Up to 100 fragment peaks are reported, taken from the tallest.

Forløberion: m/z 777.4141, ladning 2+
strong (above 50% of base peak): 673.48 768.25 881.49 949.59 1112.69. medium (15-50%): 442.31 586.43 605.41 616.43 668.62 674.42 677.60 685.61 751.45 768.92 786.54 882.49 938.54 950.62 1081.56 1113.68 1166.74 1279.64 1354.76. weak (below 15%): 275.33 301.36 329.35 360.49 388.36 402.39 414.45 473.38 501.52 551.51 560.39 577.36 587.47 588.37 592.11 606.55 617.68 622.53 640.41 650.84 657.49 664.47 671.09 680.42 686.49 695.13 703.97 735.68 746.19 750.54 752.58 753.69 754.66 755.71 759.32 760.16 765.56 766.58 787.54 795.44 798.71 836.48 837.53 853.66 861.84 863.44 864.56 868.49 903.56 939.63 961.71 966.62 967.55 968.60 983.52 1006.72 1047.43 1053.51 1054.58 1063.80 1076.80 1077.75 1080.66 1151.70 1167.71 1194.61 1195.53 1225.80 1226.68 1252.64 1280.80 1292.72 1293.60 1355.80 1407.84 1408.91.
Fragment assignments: y2+ +QK (275.33); y3+ +I (388.36); y4+ +L (501.52); y5+ +D (616.43); y6+ +G (673.48); y7+ +I (786.54); y8+ +Y (949.59); y9+ +Y (1112.69); y10+ +I (1225.80); y11++ +Q (677.60); b3+ +AEQ (329.35); b4+ +I (442.31); b5+ +Y (605.41); b7+ +YI (881.49); b8+ +G (938.54); b9+ +D (1053.51); b10+ +L (1166.74); b11+ +I (1279.64); b12+ +Q (1407.84); y11-H2O++ (668.62); b5-NH3+ (588.37); b6-H2O+ (750.54); b6-NH3+ (751.45); b7-H2O+ (863.44); a3+ (301.36); a5+ (577.36); parent-H2O++ (768.25); b5+ M+1 (606.55); y6+ M+1 (674.42); b6-NH3+ M+1 (752.58); y7+ M+1 (787.54); b7+ M+1 (882.49); b8+ M+1 (939.63); y8+ M+1 (950.62); b9+ M+1 (1054.58); y9+ M+1 (1113.68); b10+ M+1 (1167.71); y10+ M+1 (1226.68); b11+ M+1 (1280.80); b12+ M+1 (1408.91)
Proposed sequence: AEQIYYIGDLIQK
Conf.: 99%
Mods: none
Chemical formula: C72H112N16O22
Precursor error: -0.0 ppm
Bond coverage: 11 of 12
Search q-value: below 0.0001
Neutral mass: 1552.814 Da
Order not fixed by the main ion series: A1-E2

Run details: Cleavage enzyme: trypsin. Expect fragment mass errors of up to 0.5 m/z.